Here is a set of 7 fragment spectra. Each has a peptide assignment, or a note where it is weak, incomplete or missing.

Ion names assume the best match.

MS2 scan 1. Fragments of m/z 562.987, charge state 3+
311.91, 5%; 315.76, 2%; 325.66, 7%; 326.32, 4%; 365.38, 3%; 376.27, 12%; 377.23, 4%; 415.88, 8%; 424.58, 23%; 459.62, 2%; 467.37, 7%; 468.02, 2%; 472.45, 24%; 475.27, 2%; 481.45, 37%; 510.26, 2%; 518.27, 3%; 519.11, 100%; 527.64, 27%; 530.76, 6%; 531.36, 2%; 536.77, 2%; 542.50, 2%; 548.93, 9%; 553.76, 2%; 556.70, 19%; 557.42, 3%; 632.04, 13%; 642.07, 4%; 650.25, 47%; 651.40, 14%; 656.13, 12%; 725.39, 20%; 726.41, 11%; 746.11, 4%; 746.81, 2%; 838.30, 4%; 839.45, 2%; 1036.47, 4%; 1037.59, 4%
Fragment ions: 325.66 b(4)++, 376.27 y(1), 377.23 y(1) isotope, 424.58 b(6)++, 472.45 b(7)-H2O++, 481.45 b(7)++, 519.11 y(6)++, 553.76 b(8)-H2O++, 556.70 p-H2O+++, 632.04 y(8)++, 650.25 b(4), 651.40 b(4) isotope, 656.13 b(9)++, 725.39 y(3), 726.41 y(3) isotope, 838.30 y(4), 839.45 y(4) isotope, 1036.47 y(6)
Hits: {"(tmt)-GHPEPTIYWK(tmt) at M+1": "high"}

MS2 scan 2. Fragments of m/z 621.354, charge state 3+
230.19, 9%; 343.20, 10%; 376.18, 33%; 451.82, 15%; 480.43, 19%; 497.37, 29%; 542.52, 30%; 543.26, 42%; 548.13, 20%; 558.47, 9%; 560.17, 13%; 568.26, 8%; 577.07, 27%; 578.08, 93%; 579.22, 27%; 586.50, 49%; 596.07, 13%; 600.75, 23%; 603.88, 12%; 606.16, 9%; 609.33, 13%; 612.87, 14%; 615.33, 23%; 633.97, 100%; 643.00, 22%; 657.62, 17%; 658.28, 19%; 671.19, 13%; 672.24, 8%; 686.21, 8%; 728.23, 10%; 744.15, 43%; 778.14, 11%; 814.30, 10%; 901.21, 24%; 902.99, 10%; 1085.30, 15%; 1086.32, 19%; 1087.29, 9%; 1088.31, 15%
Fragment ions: 343.20 b(1), 376.18 y(1), 543.26 b(9)++, 560.17 y(3)-H2O, 568.26 y(8)++, 578.08 y(3), 579.22 y(3) isotope, 586.50 b(10)++, 596.07 y(9)++, 615.33 p-H2O+++, 633.97 b(11)-H2O++, 643.00 b(11)++, 671.19 b(5), 728.23 b(6), 744.15 b(13)++, 778.14 y(5)
Hits: {"(tmt)-ISGAIGPC(cam)VSLN(deam)SK(tmt)": "high"}

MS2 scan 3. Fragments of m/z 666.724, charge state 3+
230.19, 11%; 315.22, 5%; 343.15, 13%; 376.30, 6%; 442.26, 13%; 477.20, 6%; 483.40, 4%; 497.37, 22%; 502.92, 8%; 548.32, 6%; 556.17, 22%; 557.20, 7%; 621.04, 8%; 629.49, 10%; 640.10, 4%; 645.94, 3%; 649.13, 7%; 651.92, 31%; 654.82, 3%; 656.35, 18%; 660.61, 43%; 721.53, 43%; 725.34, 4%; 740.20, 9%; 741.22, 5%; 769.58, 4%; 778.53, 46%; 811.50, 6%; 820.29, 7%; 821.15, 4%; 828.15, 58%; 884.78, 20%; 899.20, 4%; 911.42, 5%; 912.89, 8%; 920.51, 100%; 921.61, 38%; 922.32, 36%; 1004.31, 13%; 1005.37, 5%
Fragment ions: 315.22 a(1), 343.15 b(1), 376.30 y(1), 442.26 b(2), 477.20 y(2), 497.37 b(7)++, 502.92 y(8)++, 548.32 y(3), 556.17 b(3), 557.20 b(3) isotope, 629.49 y(10)++, 649.13 y(4), 660.61 p-H2O+++, 721.53 y(12)++, 725.34 b(12)++, 740.20 b(5), 741.22 b(5) isotope, 778.53 y(13)++, 811.50 b(14)++, 828.15 y(14)++, 1004.31 y(8), 1005.37 y(8) isotope
Hits: {"(tmt)-LVNPSPRPSGNTATK(tmt) at M+1": "very high"}

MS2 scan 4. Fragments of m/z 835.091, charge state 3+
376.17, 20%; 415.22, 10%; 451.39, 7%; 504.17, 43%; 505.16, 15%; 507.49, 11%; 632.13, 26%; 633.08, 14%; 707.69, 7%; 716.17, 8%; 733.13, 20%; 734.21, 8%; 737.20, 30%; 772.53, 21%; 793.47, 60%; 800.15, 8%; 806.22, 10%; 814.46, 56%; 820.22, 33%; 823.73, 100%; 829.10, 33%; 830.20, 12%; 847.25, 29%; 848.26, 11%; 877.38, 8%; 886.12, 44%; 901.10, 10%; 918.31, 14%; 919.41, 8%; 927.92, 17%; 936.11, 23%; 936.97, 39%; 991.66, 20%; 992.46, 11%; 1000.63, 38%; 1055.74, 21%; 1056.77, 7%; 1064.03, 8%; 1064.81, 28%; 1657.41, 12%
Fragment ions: 376.17 y(1), 504.17 y(2), 505.16 y(2) isotope, 632.13 y(3), 633.08 y(3) isotope, 733.13 y(4), 734.21 y(4) isotope, 737.20 b(11)++, 772.53 y(11)++, 793.47 b(12)++, 820.22 b(13)-H2O++ or b(13)-NH3++, 847.25 y(5), 848.26 y(5) isotope, 877.38 b(14)-NH3++ or b(14)-H2O++, 886.12 b(14)++, 918.31 y(6), 919.41 y(6) isotope, 927.92 b(15)-NH3++ or b(15)-H2O++, 936.11 b(15)++, 991.66 b(16)-H2O++ or b(16)-NH3++, 1000.63 b(16)++, 1055.74 b(17)-H2O++ or b(17)-NH3++, 1064.81 b(17)++
Hits: {"LC(cam)QENQWLRDELANTQQK(tmt)": "very high"}

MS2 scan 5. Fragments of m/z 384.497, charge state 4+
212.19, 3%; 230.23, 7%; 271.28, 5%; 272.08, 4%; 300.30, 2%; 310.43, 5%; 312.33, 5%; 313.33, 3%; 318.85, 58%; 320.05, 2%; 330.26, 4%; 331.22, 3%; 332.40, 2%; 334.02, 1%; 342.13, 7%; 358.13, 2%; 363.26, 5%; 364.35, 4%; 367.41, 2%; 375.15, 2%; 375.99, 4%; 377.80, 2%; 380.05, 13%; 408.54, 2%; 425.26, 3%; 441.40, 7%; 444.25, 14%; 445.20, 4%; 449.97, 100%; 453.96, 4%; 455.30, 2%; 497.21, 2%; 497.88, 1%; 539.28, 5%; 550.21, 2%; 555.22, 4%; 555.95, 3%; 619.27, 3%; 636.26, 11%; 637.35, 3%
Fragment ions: 318.85 y(5)++, 380.05 p-H2O++++, 425.26 y(3), 444.25 b(2), 445.20 b(2) isotope, 449.97 b(4)++, 539.28 y(4), 636.26 y(5), 637.35 y(5) isotope
Hits: {"(tmt)-TLPK(tmt)PNLHR at M+1": "very high"}

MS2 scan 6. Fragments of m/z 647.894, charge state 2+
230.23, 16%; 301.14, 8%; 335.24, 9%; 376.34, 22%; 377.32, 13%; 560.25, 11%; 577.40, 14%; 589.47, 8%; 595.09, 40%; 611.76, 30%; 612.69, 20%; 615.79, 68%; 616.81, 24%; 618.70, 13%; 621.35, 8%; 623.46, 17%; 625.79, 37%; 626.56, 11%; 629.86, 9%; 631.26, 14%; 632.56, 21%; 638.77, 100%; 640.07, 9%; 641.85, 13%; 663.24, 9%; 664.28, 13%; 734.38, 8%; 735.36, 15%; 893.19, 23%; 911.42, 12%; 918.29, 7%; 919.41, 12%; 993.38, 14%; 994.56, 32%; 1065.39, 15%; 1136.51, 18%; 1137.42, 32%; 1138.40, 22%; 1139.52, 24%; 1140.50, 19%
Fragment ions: 301.14 b(1), 376.34 y(1), 560.25 b(4), 631.26 b(5), 638.77 p-H2O++, 663.24 y(4), 734.38 y(5), 918.29 b(8), 993.38 y(8)
Hits: {"(tmt)-ATGTASSLK(tmt) at M+1": "low"}

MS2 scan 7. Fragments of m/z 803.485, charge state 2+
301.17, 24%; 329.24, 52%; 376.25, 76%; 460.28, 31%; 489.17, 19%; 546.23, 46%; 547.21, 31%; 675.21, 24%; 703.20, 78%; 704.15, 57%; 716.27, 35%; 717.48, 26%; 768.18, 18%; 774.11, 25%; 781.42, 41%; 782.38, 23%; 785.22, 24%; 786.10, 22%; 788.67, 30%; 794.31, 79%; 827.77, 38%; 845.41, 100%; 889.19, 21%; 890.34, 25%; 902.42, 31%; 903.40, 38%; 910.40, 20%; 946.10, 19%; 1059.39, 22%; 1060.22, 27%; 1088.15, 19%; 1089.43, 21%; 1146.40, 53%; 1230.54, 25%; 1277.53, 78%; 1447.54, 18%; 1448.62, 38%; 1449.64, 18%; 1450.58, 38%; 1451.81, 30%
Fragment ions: 301.17 a(1), 329.24 b(1), 376.25 y(1), 460.28 b(2), 489.17 y(2) or a(3), 546.23 y(3), 675.21 a(4), 703.20 b(4), 716.27 y(5), 889.19 b(6), 902.42 y(7), 1059.39 b(8)
Hits: {"(tmt)-VMGWVSGLGLK(tmt) at M+1": "very high"}

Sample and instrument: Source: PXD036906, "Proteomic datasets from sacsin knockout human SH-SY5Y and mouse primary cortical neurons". Taxon: Mus musculus. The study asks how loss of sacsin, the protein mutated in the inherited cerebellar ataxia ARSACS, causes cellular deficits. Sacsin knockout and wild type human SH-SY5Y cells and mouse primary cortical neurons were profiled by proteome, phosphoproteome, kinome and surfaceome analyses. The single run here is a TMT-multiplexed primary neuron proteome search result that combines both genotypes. Enzyme: trypsin. Precursor fragmentation: CID. The fragment scans are low resolution (about ±0.5 m/z).